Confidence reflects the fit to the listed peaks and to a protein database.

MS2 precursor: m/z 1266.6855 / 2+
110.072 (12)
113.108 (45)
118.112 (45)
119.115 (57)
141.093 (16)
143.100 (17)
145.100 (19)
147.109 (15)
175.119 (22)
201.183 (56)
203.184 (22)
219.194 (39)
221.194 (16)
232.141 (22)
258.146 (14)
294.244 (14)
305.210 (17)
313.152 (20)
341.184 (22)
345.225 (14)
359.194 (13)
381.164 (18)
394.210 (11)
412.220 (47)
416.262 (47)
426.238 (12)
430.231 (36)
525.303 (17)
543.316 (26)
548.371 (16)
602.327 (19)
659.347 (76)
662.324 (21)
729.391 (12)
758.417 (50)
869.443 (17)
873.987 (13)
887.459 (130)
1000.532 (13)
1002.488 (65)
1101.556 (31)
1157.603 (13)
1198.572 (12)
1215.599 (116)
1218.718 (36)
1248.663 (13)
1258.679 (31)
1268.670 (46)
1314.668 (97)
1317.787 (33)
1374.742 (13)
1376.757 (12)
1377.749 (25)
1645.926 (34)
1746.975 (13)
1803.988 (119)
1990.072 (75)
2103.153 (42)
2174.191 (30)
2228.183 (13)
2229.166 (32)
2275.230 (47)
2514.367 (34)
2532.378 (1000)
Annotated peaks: 175.12 [y1 +R], 1990.07 [y21], 2103.15 [y22 +L], 430.23 [b3 +[iTRAQ4plex]-MGP], 543.32 [b4 +L], 412.22 [b3-H2O], 525.30 [b4-H2O], 2532.38 [prec]
Assignment: [iTRAQ4plex]-MGPLQGDGGPALGGADVAPRLSPVR, probability 0.60 / anything else, probability 0.40
Measured neutral mass: 2531.356 Da

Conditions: Taxonomy: Homo sapiens. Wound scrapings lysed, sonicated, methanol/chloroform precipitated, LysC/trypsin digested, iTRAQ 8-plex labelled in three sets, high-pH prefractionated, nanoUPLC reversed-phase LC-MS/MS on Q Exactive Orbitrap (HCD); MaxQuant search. The protein sample was treated with trypsin for digestion. Spectra were acquired on Q Exactive. The peak lists were processed by MaxQuant, which moves fragments of known charge to their 1+ m/z.